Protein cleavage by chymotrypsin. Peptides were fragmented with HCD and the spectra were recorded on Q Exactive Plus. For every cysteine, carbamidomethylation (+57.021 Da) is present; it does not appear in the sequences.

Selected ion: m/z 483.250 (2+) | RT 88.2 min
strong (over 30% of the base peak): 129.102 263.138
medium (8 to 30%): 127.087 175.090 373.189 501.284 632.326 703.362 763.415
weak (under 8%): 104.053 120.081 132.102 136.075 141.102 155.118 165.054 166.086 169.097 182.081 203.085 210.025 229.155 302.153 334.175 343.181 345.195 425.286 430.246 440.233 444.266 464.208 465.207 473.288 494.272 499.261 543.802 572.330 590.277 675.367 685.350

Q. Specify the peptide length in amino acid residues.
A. Length: 9 residues.

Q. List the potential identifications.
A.
1. AMKLGMAPF [0.99]

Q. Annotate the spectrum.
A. 104.053 (M immonium), 120.081 (F immonium), 141.102 (AP-CO internal), 166.086 (y1), 169.097 (AP internal), 175.090 (a2), 203.085 (b2), 263.138 (y2), 302.153 (LGM internal), 334.175 (y3), 343.181 (b7-H2O(2+)), 373.189 (LGMA internal), 430.246 (MKLG internal), 444.266 (b4), 473.288 (a5), 501.284 (b5), 632.326 (b6), 675.367 (a7), 685.350 (b7-H2O), 703.362 (b7), 763.415 (y7)

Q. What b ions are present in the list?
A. b2, b4, b5, b6 and b7.